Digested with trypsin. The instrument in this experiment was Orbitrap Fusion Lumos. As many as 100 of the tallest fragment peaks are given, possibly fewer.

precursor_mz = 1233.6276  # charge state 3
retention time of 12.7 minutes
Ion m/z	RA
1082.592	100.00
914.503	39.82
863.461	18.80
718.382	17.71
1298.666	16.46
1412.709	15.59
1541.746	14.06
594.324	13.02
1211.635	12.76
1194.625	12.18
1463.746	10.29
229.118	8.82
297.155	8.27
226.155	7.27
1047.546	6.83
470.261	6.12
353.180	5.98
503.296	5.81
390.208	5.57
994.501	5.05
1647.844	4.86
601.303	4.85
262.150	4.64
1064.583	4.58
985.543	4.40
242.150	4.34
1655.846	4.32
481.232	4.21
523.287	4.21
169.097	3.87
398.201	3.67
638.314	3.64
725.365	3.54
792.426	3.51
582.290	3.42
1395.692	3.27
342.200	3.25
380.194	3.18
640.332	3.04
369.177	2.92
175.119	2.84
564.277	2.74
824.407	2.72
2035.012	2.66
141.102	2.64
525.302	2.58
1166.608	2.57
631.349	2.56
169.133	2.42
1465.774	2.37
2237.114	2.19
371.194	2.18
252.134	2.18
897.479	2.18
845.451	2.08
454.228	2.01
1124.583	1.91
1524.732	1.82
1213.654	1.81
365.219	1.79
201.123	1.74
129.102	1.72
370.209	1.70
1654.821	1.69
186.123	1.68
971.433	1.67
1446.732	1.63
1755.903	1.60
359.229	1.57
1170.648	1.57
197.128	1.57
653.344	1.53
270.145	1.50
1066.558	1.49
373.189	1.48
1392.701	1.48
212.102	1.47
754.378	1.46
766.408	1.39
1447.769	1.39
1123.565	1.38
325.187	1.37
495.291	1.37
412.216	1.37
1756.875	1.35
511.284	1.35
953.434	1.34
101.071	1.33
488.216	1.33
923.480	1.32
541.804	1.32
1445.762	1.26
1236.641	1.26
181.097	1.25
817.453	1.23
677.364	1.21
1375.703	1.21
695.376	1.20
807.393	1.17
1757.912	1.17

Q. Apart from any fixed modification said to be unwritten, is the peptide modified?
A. Negative.

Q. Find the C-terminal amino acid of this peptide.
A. Arginine, written R.

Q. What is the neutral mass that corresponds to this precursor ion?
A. First m/z − 1.00728, then × 3: 3697.861 Da.

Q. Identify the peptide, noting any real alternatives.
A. VEIQMPKPAEAPTAPSPAQTLENSEPAPVSQLQSR (99%)

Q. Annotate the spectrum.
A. {"y10": 1082.592, "y8": 914.503, "y6": 718.382, "y12": 1298.666, "y13": 1412.709, "y14": 1541.746, "PKPAEA internal": 594.324, "y11": 1211.635, "b11": 1194.625, "b14": 1463.746, "b2": 229.118, "PAQ internal": 297.155, "PK internal": 226.155, "b4": 470.261, "APSP internal": 353.180, "y4": 503.296, "y3": 390.208, "b16": 1647.844, "b5": 601.303, "y2": 262.150, "y10-H2O": 1064.583, "y9": 985.543, "IQ internal": 242.150, "PKPAE internal": 523.287, "PA internal": 169.097, "PAQT internal": 398.201, "PSPAQT internal": 582.290, "y13-NH3": 1395.692, "b3": 342.200, "PAQTLE internal": 640.332, "PAEA internal": 369.177, "y1": 175.119, "y19-NH3": 2035.012, "PA-CO internal": 141.102, "PVSQL internal": 525.302, "y5": 631.349, "PV-CO internal": 169.133, "EIQ internal": 371.194, "APT-H2O internal": 252.134, "y8-NH3": 897.479, "PTAPS internal": 454.228, "y14-NH3": 1524.732, "PAPV internal": 365.219, "a2": 201.123, "QLQ internal": 370.209, "y15": 1654.821, "b14-NH3": 1446.732, "y16": 1755.903, "PV internal": 197.128, "APT internal": 270.145, "y3-NH3": 373.189, "b13": 1392.701, "b10": 1123.565, "PVSQ internal": 412.216, "PAQTL internal": 511.284, "immonium Q": 101.071, "y10^2+": 541.804, "b14-H2O": 1445.762, "y7": 817.453, "b13-NH3": 1375.703}

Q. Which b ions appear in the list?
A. b2, b3, b4, b5, b10, b11, b13, b14 and b16.